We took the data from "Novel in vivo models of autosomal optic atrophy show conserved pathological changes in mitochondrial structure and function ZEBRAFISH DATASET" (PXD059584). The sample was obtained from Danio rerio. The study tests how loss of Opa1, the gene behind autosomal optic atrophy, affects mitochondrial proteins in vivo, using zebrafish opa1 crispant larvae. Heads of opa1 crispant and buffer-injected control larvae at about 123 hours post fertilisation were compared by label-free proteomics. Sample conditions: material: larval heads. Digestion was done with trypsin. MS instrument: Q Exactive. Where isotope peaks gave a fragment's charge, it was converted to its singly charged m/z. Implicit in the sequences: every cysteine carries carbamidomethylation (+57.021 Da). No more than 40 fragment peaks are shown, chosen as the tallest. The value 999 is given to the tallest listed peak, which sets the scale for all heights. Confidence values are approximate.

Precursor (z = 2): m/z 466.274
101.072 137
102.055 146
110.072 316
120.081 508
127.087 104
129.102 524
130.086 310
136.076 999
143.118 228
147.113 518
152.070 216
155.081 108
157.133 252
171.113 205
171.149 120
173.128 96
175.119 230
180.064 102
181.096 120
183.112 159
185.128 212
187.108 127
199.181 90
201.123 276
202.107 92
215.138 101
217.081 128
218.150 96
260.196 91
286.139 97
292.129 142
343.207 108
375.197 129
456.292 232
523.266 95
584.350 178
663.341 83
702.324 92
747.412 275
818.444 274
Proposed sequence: IAYQIAPR, firm, 99%
Modified residues: none
Chemical formula: C43H70N12O11
Monoisotopic mass: 930.5287 Da
Explained intensity: 35%
Cleavages seen: 6 of 7
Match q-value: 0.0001
Organism: Danio rerio
Precursor neutral mass: 930.533 Da
Labelled peaks: 136.08 [Imm-Y], 747.41 [y6], 818.44 [y7], 157.13 [a2], 456.29 [y4], 175.12 [y1], 185.13 [b2], 584.35 [y5], 101.07 [Imm-Q], 343.21 [y3]